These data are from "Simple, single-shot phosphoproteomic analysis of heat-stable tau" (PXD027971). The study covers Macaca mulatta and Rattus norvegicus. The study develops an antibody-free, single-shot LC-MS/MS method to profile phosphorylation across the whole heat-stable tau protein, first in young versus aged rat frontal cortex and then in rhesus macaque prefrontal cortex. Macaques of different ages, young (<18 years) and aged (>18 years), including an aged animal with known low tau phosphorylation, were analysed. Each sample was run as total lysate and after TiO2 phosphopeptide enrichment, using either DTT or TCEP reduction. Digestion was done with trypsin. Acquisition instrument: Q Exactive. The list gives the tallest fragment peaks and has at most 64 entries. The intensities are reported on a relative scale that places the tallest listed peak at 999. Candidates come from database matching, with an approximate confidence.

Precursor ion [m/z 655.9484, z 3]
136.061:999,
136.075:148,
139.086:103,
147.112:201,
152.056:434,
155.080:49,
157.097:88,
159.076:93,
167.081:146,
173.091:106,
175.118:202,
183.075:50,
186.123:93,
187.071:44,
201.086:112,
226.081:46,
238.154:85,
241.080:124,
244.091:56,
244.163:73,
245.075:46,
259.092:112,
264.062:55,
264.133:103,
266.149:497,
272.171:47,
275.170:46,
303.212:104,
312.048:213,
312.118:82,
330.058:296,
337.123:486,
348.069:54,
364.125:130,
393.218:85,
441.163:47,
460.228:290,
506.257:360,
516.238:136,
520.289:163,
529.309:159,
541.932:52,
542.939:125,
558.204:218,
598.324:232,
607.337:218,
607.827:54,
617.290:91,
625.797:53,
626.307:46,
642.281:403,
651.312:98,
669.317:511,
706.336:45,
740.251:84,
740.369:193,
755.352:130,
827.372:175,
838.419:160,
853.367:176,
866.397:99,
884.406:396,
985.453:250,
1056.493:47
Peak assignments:
| m/z | ion |
|---|---|
| 147.112 | y1 |
| 275.170 | y2 |
| 506.257 | y5 |
| 669.317 | y6 |
| 884.406 | y9 |
| 985.453 | y10 |
| 1056.493 | y11 |
| 625.797 | y13^2 |
| 364.125 | b3 |
| 173.091 | y3-NH3^2 |
| 651.312 | y6-H2O |
| 866.397 | y9-H2O |
| 617.290 | y13-NH3^2 |
| 167.081 | b2-H3PO4 |
| 266.149 | b3-H3PO4 |
| 136.075 | Imm-Y |
Interpretation: S(ph)PVGKS(ph)PPATGSAYGSSQK - almost certain, 99%
Modified residues: phosphorylation on S1 and phosphorylation on S6
Calculated monoisotopic mass: 1964.8282 Da
Error: -2.5 ppm
Explained intensity: 30%
Backbone bonds with an ion: 9 of 18
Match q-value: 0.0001
Order taken from the database: S1-V3, G4-S6, G11-A13, G15-S17